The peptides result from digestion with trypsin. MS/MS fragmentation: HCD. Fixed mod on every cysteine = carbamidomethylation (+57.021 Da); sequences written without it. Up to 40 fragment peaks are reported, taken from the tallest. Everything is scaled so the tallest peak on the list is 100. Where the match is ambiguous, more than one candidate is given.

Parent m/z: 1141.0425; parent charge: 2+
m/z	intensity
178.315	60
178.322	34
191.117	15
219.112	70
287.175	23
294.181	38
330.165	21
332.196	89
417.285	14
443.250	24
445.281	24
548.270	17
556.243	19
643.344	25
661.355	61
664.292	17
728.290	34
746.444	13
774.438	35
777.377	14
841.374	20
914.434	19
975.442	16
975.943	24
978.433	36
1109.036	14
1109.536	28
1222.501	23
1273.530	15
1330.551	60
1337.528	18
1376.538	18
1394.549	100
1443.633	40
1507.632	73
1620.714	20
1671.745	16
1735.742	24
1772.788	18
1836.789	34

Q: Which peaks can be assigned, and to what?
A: 294.18 (y2 +FK), 556.24 (y4 +M[Oxidation]D), 728.29 (y6 +GD), 841.37 (y7 +L), 978.43 (y8 +H), 1222.50 (y10 +ED), 1337.53 (y11 +D), 1394.55 (y12 +G), 1507.63 (y13 +L), 1620.71 (y14 +I), 1735.74 (y15 +D), 1836.79 (y16 +T), 975.44 (y17(2+) +L), 219.11 (b2 +FA), 332.20 (b3 +I), 445.28 (b4 +L), 661.36 (b6 +TD), 774.44 (b7 +I), 664.29 (y6-64), 777.38 (y7-64), 914.43 (y8-64), 1273.53 (y11-64), 1330.55 (y12-64), 1376.54 (y12-18), 1443.63 (y13-64), 1671.75 (y15-64), 1772.79 (y16-64), 643.34 (b6-18), 191.12 (a2), 417.29 (a4), 746.44 (a7), 1109.04 (prec-64(2+)), 330.17 (int(LTD)), 443.25 (int(ILTD)), 975.94 (y17(2+) 13C), 1109.54 (prec-64(2+) 13C)

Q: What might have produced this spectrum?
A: FAILTDILGDEDHLGDM[Oxidation]DFK (confident)

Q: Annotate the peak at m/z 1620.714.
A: Ion: y14. m/z: 1620.714. Corresponds to the last 14 residues (ILGDEDHLGDMDFK), charge 1+.

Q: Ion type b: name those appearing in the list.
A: b2, b3, b4, b6 and b7.